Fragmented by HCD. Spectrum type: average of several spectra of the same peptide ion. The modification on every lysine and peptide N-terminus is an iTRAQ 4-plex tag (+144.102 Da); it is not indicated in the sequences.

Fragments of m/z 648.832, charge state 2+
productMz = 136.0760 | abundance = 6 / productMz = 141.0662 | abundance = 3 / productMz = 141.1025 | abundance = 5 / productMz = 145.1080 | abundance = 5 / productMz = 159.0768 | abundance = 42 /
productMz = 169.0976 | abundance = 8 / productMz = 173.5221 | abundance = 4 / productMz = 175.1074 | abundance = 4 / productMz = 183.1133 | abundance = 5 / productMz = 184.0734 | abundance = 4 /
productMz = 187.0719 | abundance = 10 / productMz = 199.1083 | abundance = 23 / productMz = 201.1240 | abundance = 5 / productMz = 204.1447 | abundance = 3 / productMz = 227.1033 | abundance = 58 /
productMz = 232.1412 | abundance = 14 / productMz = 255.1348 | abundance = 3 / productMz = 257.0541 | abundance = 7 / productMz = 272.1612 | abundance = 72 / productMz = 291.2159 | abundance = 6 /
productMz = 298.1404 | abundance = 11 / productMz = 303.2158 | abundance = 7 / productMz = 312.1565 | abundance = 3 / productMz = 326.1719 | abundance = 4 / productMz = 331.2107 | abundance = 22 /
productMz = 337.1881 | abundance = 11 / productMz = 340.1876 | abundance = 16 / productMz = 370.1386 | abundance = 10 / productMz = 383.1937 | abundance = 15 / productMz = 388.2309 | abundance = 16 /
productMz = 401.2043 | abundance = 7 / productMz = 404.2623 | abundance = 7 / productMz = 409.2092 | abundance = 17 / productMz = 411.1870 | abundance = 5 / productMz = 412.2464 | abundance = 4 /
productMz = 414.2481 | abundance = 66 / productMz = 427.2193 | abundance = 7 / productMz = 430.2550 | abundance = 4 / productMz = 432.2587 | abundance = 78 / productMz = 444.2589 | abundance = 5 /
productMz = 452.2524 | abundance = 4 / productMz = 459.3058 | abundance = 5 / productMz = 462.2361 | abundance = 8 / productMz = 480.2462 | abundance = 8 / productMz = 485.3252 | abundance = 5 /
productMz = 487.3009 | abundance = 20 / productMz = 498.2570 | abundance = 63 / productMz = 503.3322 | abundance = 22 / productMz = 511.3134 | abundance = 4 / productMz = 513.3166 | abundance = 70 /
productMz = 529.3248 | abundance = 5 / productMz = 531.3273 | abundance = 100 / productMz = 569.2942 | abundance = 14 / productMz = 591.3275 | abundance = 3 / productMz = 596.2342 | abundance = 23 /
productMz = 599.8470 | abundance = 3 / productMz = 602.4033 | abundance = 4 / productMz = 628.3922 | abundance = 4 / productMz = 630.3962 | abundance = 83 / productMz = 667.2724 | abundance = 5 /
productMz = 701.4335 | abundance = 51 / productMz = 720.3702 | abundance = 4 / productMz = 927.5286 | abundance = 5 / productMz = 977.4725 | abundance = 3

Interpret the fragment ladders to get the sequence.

With m/z 648.832 and charge 2+, the precursor has a neutral mass of 1295.649 Da.

y ions read from the C-terminal end; the starting point is water plus a proton (19.018):
y ion 257.0541: +238.0363 = an unassigned stretch
y ion 370.1386: +113.0845 = L/I
y ion 596.2342: +226.0956 = possibly E + P (order not shown)
y ion 667.2724: +71.0382 = A
From the last y ion up to MH+: 629.38 = an unassigned stretch

Series: b; read from: N-terminus; start: a proton (1.007):
b1 232.1412: +231.1339 = S with the terminal +144.10
b2 331.2107: +99.0695 = V
b3 432.2587: +101.0480 = T
b4 531.3273: +99.0686 = V
b5 630.3962: +99.0689 = V
b6 701.4335: +71.0373 = A
b8 927.5286: +226.0951 = possibly E + P (order not shown)
Step from the last b ion to MH+ less water: 351.12 = an unassigned stretch

Sequence with mass gaps: SVTVVA<226.0951>L<238.0363>. L = Leu or Ile.

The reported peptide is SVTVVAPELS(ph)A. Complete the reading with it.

226.0951 Da is PE, whose residues add up to 226.095.
238.0363 Da is S(ph)A, whose residues add up to 238.035.
The whole peptide comes to 1295.650 Da, against 1295.649 measured.

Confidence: 99%
Fragment annotation: y(2) +S(ph)A (257.0541), y(3) +L (370.1386), y(5) +PE (596.2342), y(6) +A (667.2724), b(1) +S (232.1412), b(2) +V (331.2107), b(3) +T (432.2587), b(4) +V (531.3273), b(5) +V (630.3962), b(6) +A (701.4335), b(8) +PE (927.5286), y(2)-H3PO4 (159.0768), y(3)-H3PO4 (272.1612), y(4)-H3PO4 (401.2043), y(5)-H3PO4 (498.2570), y(6)-H3PO4 (569.2942), b(3)-H2O (414.2481), b(4)-H2O (513.3166), a(1) (204.1447), a(2) (303.2158), a(3) (404.2623), a(4) (503.3322), a(5) (602.4033), precursor-H3PO4^2 (599.8470), internal AP-CO (141.1025), internal AP (169.0976), internal VT-H2O (183.1133), internal PE-CO (199.1083), internal VT (201.1240), internal PE (227.1033), internal APE (298.1404), internal PEL (340.1876), cleaved tag (145.1080)